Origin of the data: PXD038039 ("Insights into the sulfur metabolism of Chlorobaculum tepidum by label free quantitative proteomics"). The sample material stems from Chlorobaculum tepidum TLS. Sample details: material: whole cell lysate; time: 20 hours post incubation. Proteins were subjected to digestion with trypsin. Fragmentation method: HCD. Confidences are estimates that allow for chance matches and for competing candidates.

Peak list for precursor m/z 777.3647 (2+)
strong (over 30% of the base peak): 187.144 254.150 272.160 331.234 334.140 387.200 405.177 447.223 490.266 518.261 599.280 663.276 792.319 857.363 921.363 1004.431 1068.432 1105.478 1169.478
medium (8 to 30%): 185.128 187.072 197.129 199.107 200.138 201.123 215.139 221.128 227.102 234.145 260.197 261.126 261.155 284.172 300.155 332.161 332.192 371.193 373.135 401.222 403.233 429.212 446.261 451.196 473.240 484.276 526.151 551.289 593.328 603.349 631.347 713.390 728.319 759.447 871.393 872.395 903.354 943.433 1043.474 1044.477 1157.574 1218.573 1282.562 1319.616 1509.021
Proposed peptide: VATLTFEEPDM[Oxidation]ER - 99%
PTMs: oxidation on M11 | Formula: C66H104N16O25S | Error: +4.5 ppm | Explained intensity: 44% | Backbone bonds with an ion: 7 of 12 | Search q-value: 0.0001 | Protein: 1-deoxy-D-xylulose 5-phosphate reductoisomerase (dxr, Q8KG43) | Neutral mass: 1552.715 Da
Fragment matches: {"y3": 451.196, "y5": 663.276, "y6": 792.319, "y7": 921.363, "y8": 1068.432, "y9": 1169.478, "y10": 1282.562, "b3": 272.160, "y3-CH4SO": 387.200, "y5-CH4SO": 599.280, "y6-CH4SO": 728.319, "y7-CH4SO": 857.363, "y7-H2O": 903.354, "y8-CH4SO": 1004.431, "y9-CH4SO": 1105.478, "y11-CH4SO": 1319.616, "b3-H2O": 254.150}